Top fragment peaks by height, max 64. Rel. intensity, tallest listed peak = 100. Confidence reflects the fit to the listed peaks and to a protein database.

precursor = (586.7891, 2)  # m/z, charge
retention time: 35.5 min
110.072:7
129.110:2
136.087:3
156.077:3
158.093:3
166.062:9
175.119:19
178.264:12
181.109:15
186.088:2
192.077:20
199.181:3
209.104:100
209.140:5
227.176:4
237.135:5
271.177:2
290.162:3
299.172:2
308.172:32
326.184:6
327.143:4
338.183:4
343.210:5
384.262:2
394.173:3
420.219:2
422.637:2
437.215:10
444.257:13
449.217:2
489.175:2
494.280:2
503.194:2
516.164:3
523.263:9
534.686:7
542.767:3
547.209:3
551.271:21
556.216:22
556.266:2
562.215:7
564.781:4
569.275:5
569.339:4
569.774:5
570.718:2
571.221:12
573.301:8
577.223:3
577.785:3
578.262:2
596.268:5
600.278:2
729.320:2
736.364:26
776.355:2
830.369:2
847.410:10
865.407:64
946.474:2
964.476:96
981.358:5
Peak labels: 175.119 is y1; 343.210 is y3; 444.257 is y4; 573.301 is y5; 736.364 is y6; 865.407 is y7; 964.476 is y8; 551.271 is y9++; 209.104 is b2; 308.172 is b3; 437.215 is b4; 600.278 is b5; 729.320 is b6; 830.369 is b7; 158.093 is y1-NH3; 326.184 is y3-NH3; 946.474 is y8-H2O; 290.162 is b3-H2O; 181.109 is a2; 577.785 is p-H2O++; 209.140 is int HV-CO; 237.135 is int HV; 110.072 is imm H
Best match: AHVEYETPAR [confident]
Theoretical neutral mass: 1171.5622 Da
Explained intensity: 69%
Backbone bonds with an ion: 8 of 9
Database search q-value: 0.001

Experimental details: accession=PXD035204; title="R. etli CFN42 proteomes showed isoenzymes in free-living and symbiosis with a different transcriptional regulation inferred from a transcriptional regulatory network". Species: Rhizobium etli CFN 42. Experimental condition: strain: CFN42; material: free-living cells; setting: free-living culture; time: 6 h growth; medium: minimal medium with ammonium chloride and succinate. enzyme=trypsin. How were the spectra acquired? On LTQ, using HCD.